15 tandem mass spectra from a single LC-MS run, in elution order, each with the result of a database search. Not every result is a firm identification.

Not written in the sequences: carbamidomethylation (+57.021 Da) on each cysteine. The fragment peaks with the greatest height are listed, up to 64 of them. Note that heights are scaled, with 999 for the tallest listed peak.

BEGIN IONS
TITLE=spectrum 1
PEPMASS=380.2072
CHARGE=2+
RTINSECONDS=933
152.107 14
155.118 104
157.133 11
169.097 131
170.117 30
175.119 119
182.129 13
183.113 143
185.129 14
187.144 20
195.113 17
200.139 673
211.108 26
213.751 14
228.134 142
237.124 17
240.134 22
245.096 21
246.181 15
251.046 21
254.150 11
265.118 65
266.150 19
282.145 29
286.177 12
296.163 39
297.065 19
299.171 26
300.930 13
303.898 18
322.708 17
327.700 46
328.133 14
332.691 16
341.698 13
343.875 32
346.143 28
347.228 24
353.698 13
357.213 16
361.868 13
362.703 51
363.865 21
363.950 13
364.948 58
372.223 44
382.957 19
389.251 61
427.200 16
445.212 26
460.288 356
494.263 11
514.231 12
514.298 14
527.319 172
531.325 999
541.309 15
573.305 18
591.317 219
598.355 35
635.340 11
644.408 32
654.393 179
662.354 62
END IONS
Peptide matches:
1. PAPM(ox)TVK (medium)
Assignments:
246.181 → y_2
347.228 → y_3
494.263 → y_4
591.317 → y_5
296.163 → y_5(2+)
662.354 → y_6
169.097 → b_2
266.150 → b_3
514.231 → b_5
527.319 → y_5-CH4SO
573.305 → y_5-H2O
598.355 → y_6-CH4SO

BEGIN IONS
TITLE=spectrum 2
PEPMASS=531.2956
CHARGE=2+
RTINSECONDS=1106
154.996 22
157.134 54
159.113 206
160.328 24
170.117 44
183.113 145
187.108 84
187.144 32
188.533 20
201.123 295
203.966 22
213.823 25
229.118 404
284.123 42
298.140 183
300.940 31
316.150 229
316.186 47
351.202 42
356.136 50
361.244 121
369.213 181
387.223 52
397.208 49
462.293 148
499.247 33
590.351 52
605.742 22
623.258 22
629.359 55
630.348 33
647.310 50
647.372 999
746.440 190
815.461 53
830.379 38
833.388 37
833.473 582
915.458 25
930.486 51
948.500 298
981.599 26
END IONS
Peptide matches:
1. LDSVGQTK(hib)K (fairly high)
Elemental formula: C45H80N12O17; Matched intensity: 80%; Bonds covered: 7 of 8; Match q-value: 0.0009
Assignments:
361.244 → y_2
462.293 → y_3
590.351 → y_4
647.372 → y_5
746.440 → y_6
833.473 → y_7
948.500 → y_8
229.118 → b_2
316.150 → b_3
629.359 → y_5-H2O
630.348 → y_5-NH3
815.461 → y_7-H2O
930.486 → y_8-H2O
298.140 → b_3-H2O
397.208 → b_4-H2O
201.123 → a_2
159.113 → internal-SV-CO
187.108 → internal-SV
316.186 → internal-TK(hib)

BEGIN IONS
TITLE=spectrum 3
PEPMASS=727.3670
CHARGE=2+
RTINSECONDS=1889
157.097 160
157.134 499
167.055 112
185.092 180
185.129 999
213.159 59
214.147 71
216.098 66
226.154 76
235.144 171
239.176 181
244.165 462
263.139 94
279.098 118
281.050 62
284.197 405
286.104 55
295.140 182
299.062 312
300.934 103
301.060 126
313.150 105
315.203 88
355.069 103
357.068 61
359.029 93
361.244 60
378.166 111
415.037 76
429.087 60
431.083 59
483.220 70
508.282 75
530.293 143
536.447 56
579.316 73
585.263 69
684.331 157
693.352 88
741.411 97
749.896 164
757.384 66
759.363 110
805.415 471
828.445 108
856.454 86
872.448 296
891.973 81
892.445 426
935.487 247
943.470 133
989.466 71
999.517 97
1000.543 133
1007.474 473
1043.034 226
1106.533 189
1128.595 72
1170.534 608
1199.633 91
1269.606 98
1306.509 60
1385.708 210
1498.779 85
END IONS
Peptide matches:
1. ALVYDSPEAM(ox)K(hib)K (medium)
2. ALVYDSPEAM(ox)KK(hib) (very low)
Assignments for the first candidate:
361.244 → y_2
508.282 → y_3
579.316 → y_4
805.415 → y_6
892.445 → y_7
1007.474 → y_8
1170.534 → y_9
1269.606 → y_10
185.129 → b_2
284.197 → b_3
741.411 → y_6-CH4SO
828.445 → y_7-CH4SO
943.470 → y_8-CH4SO
989.466 → y_8-H2O
1106.533 → y_9-CH4SO
157.134 → a_2
378.166 → internal-VYD

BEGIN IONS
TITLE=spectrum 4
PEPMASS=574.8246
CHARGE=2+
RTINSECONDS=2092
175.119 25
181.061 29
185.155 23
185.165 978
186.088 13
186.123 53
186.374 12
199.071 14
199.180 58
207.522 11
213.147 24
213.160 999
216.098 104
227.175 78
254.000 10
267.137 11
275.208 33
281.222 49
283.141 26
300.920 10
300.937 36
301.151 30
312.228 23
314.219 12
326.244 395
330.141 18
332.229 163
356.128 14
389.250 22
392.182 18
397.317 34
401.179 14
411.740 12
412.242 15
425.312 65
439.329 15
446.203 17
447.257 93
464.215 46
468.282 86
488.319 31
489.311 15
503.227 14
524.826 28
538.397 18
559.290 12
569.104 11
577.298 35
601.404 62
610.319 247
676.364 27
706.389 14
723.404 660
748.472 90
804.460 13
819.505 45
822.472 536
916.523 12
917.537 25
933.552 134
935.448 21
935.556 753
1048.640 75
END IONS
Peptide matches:
1. SQNAFLVK(hib)R (low)
Assignments:
175.119 → y_1
389.250 → y_2
488.319 → y_3
601.404 → y_4
748.472 → y_5
819.505 → y_6
933.552 → y_7
216.098 → b_2
330.141 → b_3
401.179 → b_4
916.523 → y_7-NH3
199.071 → b_2-NH3

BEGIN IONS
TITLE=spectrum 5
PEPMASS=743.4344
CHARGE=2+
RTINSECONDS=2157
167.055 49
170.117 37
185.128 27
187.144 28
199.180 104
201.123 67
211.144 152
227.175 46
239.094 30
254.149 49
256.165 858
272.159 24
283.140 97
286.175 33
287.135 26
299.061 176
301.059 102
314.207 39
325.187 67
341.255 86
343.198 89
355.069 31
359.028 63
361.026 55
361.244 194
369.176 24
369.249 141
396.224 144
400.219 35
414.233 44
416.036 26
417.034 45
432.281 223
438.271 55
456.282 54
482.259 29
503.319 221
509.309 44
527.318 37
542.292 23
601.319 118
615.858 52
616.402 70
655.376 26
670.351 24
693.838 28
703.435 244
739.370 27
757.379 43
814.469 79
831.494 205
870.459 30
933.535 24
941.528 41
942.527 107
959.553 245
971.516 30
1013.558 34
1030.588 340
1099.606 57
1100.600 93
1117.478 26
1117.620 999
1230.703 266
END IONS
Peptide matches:
1. AAIISAQQSLAAK(hib)K (fairly high)
Elemental formula: C65H116N18O21; Matched intensity: 77%; Bonds covered: 10 of 13; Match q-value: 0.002
Assignments:
361.244 → y_2
432.281 → y_3
503.319 → y_4
616.402 → y_5
703.435 → y_6
831.494 → y_7
959.553 → y_8
1030.588 → y_9
1117.620 → y_10
1230.703 → y_11
615.858 → y_11(2+)
256.165 → b_3
369.249 → b_4
456.282 → b_5
527.318 → b_6
655.376 → b_7
814.469 → y_7-NH3
942.527 → y_8-NH3
1013.558 → y_9-NH3
1099.606 → y_10-H2O
1100.600 → y_10-NH3
438.271 → b_5-H2O
509.309 → b_6-H2O
341.255 → a_4
185.128 → internal-AI
199.180 → internal-II-CO
201.123 → internal-IS
227.175 → internal-II
254.149 → internal-ISA-H2O
272.159 → internal-ISA
286.175 → internal-AK(hib)
287.135 → internal-SAQ
314.207 → internal-IIS
343.198 → internal-SLAA
400.219 → internal-ISAQ

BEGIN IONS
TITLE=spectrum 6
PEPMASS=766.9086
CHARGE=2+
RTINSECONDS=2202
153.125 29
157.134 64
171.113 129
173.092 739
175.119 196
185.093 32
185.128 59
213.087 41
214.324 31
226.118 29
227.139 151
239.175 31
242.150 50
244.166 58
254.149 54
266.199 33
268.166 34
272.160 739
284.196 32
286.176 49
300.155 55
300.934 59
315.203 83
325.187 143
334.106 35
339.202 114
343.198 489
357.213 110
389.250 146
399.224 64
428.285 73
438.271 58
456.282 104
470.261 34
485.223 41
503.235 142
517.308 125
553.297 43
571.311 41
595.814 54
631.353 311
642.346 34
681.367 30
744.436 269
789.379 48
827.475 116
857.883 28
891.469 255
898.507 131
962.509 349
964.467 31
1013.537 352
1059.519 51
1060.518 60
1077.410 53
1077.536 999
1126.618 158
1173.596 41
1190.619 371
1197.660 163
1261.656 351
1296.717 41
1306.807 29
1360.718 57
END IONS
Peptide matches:
1. TAVALDAM(ox)LNQK(hib)R (fairly high)
Elemental formula: C64H113N19O22S; Matched intensity: 87%; Bonds covered: 11 of 12; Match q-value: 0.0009
Assignments:
175.119 → y_1
389.250 → y_2
517.308 → y_3
631.353 → y_4
744.436 → y_5
891.469 → y_6
962.509 → y_7
1077.536 → y_8
1190.619 → y_9
595.814 → y_9(2+)
1261.656 → y_10
1360.718 → y_11
173.092 → b_2
272.160 → b_3
343.198 → b_4
456.282 → b_5
571.311 → b_6
642.346 → b_7
789.379 → b_8
827.475 → y_6-CH4SO
898.507 → y_7-CH4SO
1013.537 → y_8-CH4SO
1059.519 → y_8-H2O
1060.518 → y_8-NH3
1126.618 → y_9-CH4SO
1173.596 → y_9-NH3
1197.660 → y_10-CH4SO
254.149 → b_3-H2O
325.187 → b_4-H2O
438.271 → b_5-H2O
553.297 → b_6-H2O
244.166 → a_3
315.203 → a_4
428.285 → a_5
157.134 → internal-AL-CO
171.113 → internal-AV
185.128 → internal-AL
242.150 → internal-AVA
284.196 → internal-VAL
300.155 → internal-ALD
334.106 → internal-DAM(ox)
399.224 → internal-VALD

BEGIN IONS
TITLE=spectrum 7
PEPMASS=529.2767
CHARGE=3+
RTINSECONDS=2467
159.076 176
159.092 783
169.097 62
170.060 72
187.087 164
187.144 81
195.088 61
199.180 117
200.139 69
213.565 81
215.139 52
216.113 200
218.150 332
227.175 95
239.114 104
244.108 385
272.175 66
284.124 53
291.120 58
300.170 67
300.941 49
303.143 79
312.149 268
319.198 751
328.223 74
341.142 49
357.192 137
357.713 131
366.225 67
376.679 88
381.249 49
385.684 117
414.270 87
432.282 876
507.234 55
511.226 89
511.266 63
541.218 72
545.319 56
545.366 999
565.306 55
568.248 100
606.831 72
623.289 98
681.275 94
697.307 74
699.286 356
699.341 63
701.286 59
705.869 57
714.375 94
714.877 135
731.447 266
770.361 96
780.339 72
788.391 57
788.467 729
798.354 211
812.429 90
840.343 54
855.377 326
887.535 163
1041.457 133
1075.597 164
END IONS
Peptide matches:
1. GTNTHGMVGWLITAK (high)
Elemental formula: C70H112N20O20S; Matched intensity: 82%; Bonds covered: 11 of 14; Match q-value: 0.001
Assignments:
218.150 → y_2
319.198 → y_3
432.282 → y_4
545.366 → y_5
731.447 → y_6
366.225 → y_6(2+)
788.467 → y_7
887.535 → y_8
1075.597 → y_10
606.831 → y_11(2+)
714.375 → y_13(2+)
159.076 → b_2
511.226 → b_5
568.248 → b_6
699.286 → b_7
798.354 → b_8
855.377 → b_9
1041.457 → b_10
200.139 → y_2-H2O
414.270 → y_4-H2O
357.713 → y_6-NH3(2+)
705.869 → y_13-NH3(2+)
681.275 → b_7-H2O
341.142 → b_7-H2O(2+)
780.339 → b_8-H2O
770.361 → a_8
187.144 → internal-IT-CO
195.088 → internal-HG
199.180 → internal-LI-CO
215.139 → internal-IT
216.113 → internal-GW-CO
227.175 → internal-LI
239.114 → internal-TH
244.108 → internal-GW
272.175 → internal-WL-CO
300.170 → internal-WL
328.223 → internal-LIT
357.192 → internal-GWL
159.092 → imm W
714.877 → y_13(2+)+i

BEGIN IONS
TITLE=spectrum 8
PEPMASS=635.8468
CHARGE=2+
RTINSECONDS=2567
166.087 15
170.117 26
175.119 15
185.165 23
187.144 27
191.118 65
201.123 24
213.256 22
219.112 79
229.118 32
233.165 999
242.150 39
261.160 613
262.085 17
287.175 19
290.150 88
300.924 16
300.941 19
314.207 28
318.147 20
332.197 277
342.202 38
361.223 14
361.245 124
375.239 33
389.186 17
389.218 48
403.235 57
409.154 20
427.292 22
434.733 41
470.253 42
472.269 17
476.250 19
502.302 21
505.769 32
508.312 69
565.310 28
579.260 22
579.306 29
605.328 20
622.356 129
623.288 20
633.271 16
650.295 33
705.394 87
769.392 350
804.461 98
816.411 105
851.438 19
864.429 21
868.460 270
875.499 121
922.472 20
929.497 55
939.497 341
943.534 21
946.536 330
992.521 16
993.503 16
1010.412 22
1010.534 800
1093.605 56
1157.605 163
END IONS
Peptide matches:
1. IFAAVM(ox)NFK(hib)K (medium)
2. IFAAVM(ox)NFKK(hib) (very low)
Assignments for the first candidate:
361.245 → y_2
508.312 → y_3
622.356 → y_4
769.392 → y_5
868.460 → y_6
434.733 → y_6(2+)
939.497 → y_7
470.253 → y_7(2+)
1010.534 → y_8
505.769 → y_8(2+)
1157.605 → y_9
579.306 → y_9(2+)
261.160 → b_2
332.197 → b_3
403.235 → b_4
502.302 → b_5
605.328 → y_4-NH3
705.394 → y_5-CH4SO
804.461 → y_6-CH4SO
851.438 → y_6-NH3
875.499 → y_7-CH4SO
922.472 → y_7-NH3
946.536 → y_8-CH4SO
993.503 → y_8-NH3
1093.605 → y_9-CH4SO
233.165 → a_2
375.239 → a_4
191.118 → internal-FA-CO
219.112 → internal-FA
242.150 → internal-AAV
262.085 → internal-M(ox)N
290.150 → internal-FAA
318.147 → internal-AVM(ox)
389.186 → internal-AAVM(ox)
389.218 → internal-FAAV
409.154 → internal-M(ox)NF
476.250 → internal-NFK(hib)
623.288 → internal-M(ox)NFK(hib)

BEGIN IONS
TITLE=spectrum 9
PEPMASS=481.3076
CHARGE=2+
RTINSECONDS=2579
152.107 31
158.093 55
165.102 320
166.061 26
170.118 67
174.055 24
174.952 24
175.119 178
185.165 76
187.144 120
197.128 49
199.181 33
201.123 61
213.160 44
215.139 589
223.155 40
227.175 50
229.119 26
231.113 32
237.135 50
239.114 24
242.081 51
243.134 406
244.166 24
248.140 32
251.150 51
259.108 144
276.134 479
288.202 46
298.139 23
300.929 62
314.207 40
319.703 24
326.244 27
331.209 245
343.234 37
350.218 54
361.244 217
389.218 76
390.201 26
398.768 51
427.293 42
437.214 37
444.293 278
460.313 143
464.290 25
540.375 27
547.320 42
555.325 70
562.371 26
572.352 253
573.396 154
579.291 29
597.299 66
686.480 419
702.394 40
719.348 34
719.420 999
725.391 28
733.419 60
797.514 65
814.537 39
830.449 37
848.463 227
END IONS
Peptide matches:
1. FQLLVK(hib)K (fairly high)
2. FQLLVKK(hib) (very low)
Elemental formula: C47H80N10O11; Matched intensity: 26%; Bonds covered: 5 of 6; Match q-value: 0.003
Assignments for the first candidate:
361.244 → y_2
460.313 → y_3
573.396 → y_4
686.480 → y_5
814.537 → y_6
276.134 → b_2
389.218 → b_3
343.234 → y_2-H2O
797.514 → y_6-NH3
259.108 → b_2-NH3
248.140 → a_2
326.244 → internal-LLV
427.293 → internal-LVK(hib)
540.375 → internal-LLVK(hib)

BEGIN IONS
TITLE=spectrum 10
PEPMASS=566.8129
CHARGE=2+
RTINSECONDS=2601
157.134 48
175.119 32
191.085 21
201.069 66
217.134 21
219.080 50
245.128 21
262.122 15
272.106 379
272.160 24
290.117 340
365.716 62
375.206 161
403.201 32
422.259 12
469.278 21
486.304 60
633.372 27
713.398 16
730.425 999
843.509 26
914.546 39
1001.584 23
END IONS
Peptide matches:
1. MSAIPFPK(hib)R (fairly high)
Elemental formula: C52H85N13O13S; Matched intensity: 98%; Bonds covered: 7 of 8; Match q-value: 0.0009
Assignments:
175.119 → y_1
486.304 → y_3
633.372 → y_4
730.425 → y_5
365.716 → y_5(2+)
843.509 → y_6
422.259 → y_6(2+)
914.546 → y_7
1001.584 → y_8
219.080 → b_2
290.117 → b_3
403.201 → b_4
469.278 → y_3-NH3
713.398 → y_5-NH3
201.069 → b_2-H2O
272.106 → b_3-H2O
191.085 → a_2
262.122 → a_3
375.206 → a_4
217.134 → internal-PF-CO
245.128 → internal-PF
272.160 → internal-SAI

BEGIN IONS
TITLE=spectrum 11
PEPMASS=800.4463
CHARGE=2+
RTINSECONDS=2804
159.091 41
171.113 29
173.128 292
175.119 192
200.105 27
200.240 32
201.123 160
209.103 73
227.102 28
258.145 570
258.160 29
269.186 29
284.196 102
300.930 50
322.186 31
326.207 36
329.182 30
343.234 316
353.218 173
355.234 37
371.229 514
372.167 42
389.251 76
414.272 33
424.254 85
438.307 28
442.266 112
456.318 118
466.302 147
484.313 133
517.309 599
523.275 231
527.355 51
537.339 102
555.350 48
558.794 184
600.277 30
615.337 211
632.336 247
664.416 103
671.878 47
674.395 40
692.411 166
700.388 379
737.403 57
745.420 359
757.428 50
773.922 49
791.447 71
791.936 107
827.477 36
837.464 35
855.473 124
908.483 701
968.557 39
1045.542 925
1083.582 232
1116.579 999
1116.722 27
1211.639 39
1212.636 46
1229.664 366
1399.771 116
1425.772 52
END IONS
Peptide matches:
1. SIGLIAHYLDQK(hib)R (fairly high)
Elemental formula: C72H118N20O21; Matched intensity: 93%; Bonds covered: 11 of 12; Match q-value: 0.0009
Assignments:
175.119 → y_1
389.251 → y_2
517.309 → y_3
632.336 → y_4
745.420 → y_5
908.483 → y_6
1045.542 → y_7
523.275 → y_7(2+)
1116.579 → y_8
558.794 → y_8(2+)
1229.664 → y_9
615.337 → y_9(2+)
671.878 → y_10(2+)
1399.771 → y_11
700.388 → y_11(2+)
201.123 → b_2
258.145 → b_3
371.229 → b_4
484.313 → b_5
555.350 → b_6
692.411 → b_7
855.473 → b_8
968.557 → b_9
1083.582 → b_10
1211.639 → b_11
1425.772 → b_12
1212.636 → y_9-NH3
353.218 → b_4-H2O
466.302 → b_5-H2O
537.339 → b_6-H2O
674.395 → b_7-H2O
837.464 → b_8-H2O
173.128 → a_2
343.234 → a_4
456.318 → a_5
527.355 → a_6
664.416 → a_7
827.477 → a_8
791.447 → precursor-H2O(2+)
791.936 → precursor-NH3(2+)
171.113 → internal-IG
209.103 → internal-AH
284.196 → internal-IGL
322.186 → internal-IAH
355.234 → internal-GLIA
372.167 → internal-AHY

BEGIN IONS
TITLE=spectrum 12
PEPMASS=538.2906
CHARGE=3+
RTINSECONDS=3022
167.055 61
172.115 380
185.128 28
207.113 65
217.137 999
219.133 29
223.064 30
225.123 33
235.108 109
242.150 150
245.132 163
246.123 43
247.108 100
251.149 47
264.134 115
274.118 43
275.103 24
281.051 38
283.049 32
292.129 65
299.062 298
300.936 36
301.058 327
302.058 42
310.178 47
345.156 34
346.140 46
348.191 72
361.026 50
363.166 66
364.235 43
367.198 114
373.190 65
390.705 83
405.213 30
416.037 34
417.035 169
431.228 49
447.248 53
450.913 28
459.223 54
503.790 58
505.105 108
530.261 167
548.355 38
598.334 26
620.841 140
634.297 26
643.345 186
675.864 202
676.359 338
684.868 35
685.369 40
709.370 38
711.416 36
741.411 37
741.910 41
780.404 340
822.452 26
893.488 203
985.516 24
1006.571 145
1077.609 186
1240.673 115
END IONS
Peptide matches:
1. MLQYALLHLYGYK (high)
Elemental formula: C78H117N17O18S; Matched intensity: 63%; Bonds covered: 11 of 12; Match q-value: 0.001
Assignments:
310.178 → y_2
367.198 → y_3
530.261 → y_4
643.345 → y_5
780.404 → y_6
390.705 → y_6(2+)
893.488 → y_7
447.248 → y_7(2+)
1006.571 → y_8
503.790 → y_8(2+)
1077.609 → y_9
1240.673 → y_10
620.841 → y_10(2+)
684.868 → y_11(2+)
741.411 → y_12(2+)
245.132 → b_2
373.190 → b_3
676.359 → y_11-NH3(2+)
217.137 → a_2
185.128 → internal-AL
207.113 → internal-YA-CO
235.108 → internal-YA
242.150 → internal-LQ
251.149 → internal-LH
264.134 → internal-QY-CO
292.129 → internal-QY
348.191 → internal-YAL
363.166 → internal-QYA
364.235 → internal-LLH
405.213 → internal-LQY
685.369 → y_11(2+)+i
741.910 → y_12(2+)+i

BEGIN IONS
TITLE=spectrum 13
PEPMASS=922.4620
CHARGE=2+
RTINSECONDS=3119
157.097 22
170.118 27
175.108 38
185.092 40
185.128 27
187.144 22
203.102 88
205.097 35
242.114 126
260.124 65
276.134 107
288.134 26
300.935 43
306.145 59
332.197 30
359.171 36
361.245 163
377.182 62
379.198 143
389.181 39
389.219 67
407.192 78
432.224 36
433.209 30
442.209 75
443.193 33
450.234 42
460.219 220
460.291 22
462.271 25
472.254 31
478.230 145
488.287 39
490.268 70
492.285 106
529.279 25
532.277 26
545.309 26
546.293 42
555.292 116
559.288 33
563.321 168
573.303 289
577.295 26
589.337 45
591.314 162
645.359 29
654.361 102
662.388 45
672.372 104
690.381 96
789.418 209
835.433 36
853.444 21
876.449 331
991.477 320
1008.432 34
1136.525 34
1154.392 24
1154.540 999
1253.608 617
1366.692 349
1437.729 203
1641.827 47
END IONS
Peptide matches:
1. TTGFALVYDSPEAMK(hib)K (fairly high)
Elemental formula: C83H130N18O27S; Matched intensity: 86%; Bonds covered: 12 of 15; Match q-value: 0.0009
Assignments:
361.245 → y_2
492.285 → y_3
563.321 → y_4
789.418 → y_6
876.449 → y_7
991.477 → y_8
1154.540 → y_9
1253.608 → y_10
1366.692 → y_11
1437.729 → y_12
1641.827 → y_14
203.102 → b_2
260.124 → b_3
407.192 → b_4
478.230 → b_5
591.314 → b_6
690.381 → b_7
853.444 → b_8
545.309 → y_4-H2O
546.293 → y_4-NH3
1136.525 → y_9-H2O
185.092 → b_2-H2O
242.114 → b_3-H2O
389.181 → b_4-H2O
460.219 → b_5-H2O
573.303 → b_6-H2O
672.372 → b_7-H2O
835.433 → b_8-H2O
175.108 → a_2
379.198 → a_4
450.234 → a_5
662.388 → a_7
185.128 → internal-AL
205.097 → internal-GF
276.134 → internal-GFA
288.134 → internal-TGF-H2O
306.145 → internal-TGF
332.197 → internal-FAL
377.182 → internal-TGFA
389.219 → internal-GFAL

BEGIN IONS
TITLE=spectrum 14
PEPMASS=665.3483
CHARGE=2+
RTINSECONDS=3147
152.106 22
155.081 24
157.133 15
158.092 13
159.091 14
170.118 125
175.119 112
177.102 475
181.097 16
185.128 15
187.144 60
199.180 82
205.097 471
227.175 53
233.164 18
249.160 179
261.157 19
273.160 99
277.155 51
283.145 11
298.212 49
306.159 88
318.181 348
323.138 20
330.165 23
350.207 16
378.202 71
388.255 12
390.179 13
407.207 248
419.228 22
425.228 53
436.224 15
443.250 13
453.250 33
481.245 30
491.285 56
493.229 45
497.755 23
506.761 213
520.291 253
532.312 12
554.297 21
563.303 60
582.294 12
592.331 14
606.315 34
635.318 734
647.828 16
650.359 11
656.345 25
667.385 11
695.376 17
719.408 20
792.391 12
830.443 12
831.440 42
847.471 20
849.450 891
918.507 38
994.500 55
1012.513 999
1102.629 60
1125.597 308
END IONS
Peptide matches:
1. GFLYK(hib)DITMR (fairly high)
Elemental formula: C61H96N14O17S; Matched intensity: 87%; Bonds covered: 8 of 9; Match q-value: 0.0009
Assignments:
175.119 → y_1
306.159 → y_2
407.207 → y_3
520.291 → y_4
635.318 → y_5
849.450 → y_6
425.228 → y_6(2+)
1012.513 → y_7
506.761 → y_7(2+)
1125.597 → y_8
563.303 → y_8(2+)
205.097 → b_2
318.181 → b_3
481.245 → b_4
695.376 → b_5
158.092 → y_1-NH3
390.179 → y_3-NH3
831.440 → y_6-H2O
994.500 → y_7-H2O
497.755 → y_7-H2O(2+)
554.297 → y_8-H2O(2+)
792.391 → b_6-H2O
177.102 → a_2
453.250 → a_4
667.385 → a_5
656.345 → precursor-H2O(2+)
249.160 → internal-LY-CO
277.155 → internal-LY
330.165 → internal-K(hib)D
350.207 → internal-YK(hib)-CO
378.202 → internal-YK(hib)
443.250 → internal-K(hib)DI
491.285 → internal-LYK(hib)
493.229 → internal-YK(hib)D
606.315 → internal-LYK(hib)D

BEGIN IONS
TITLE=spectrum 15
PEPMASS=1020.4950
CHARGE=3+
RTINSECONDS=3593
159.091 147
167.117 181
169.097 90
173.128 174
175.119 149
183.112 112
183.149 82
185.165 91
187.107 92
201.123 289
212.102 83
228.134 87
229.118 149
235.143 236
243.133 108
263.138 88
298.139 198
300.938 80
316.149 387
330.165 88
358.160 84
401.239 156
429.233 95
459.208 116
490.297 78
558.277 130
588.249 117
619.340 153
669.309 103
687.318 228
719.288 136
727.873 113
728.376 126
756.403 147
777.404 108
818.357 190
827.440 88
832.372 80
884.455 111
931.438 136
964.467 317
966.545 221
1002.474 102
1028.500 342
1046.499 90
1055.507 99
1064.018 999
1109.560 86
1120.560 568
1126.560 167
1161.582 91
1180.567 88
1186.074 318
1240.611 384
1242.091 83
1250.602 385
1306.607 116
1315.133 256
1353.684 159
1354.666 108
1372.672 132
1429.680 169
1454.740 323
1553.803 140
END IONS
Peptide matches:
1. VTDLEEMLAQCDVVTINCPLHEK(hib)TR with an M+2 precursor (fairly high)
Elemental formula: C128H213N35O45S3; Matched intensity: 77%; Bonds covered: 19 of 24
Assignments:
175.119 → y_1
490.297 → y_3
619.340 → y_4
756.403 → y_5
1126.560 → y_8
1240.611 → y_9
1353.684 → y_10
1454.740 → y_11
727.873 → y_11(2+)
1553.803 → y_12
777.404 → y_12(2+)
884.455 → y_14(2+)
964.467 → y_15(2+)
1028.500 → y_16(2+)
1064.018 → y_17(2+)
1120.560 → y_18(2+)
1186.074 → y_19(2+)
1250.602 → y_20(2+)
1315.133 → y_21(2+)
201.123 → b_2
316.149 → b_3
429.233 → b_4
558.277 → b_5
687.318 → b_6
818.357 → b_7
931.438 → b_8
1002.474 → b_9
1055.507 → y_17-NH3(2+)
1242.091 → y_20-NH3(2+)
1306.607 → y_21-NH3(2+)
183.112 → b_2-H2O
298.139 → b_3-H2O
669.309 → b_6-H2O
173.128 → a_2
401.239 → a_4
228.134 → internal-IN
229.118 → internal-DL
243.133 → internal-LE
330.165 → internal-TDL
358.160 → internal-DLE
459.208 → internal-TDLE
728.376 → y_11(2+)+i

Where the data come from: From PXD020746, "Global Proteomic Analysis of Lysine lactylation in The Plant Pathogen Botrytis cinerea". Proteome-wide survey of lysine lactylation in the necrotrophic plant pathogen Botrytis cinerea. Mycelial proteins from a pooled set of cultures were digested, lactylated peptides were enriched with a pan anti-lactyllysine antibody and identified by LC-MS/MS; there is no comparison between conditions. Mycelia grown in YEPD, lysed in urea buffer, TCA/acetone precipitated, trypsin digested, high-pH reverse-phase fractionated, anti-lactyllysine immunoaffinity enriched; nanoLC C18 reversed-phase, Q Exactive Orbitrap data-dependent MS/MS. Digestion: trypsin. Fragmentation by HCD; spectra measured on Q Exactive HF.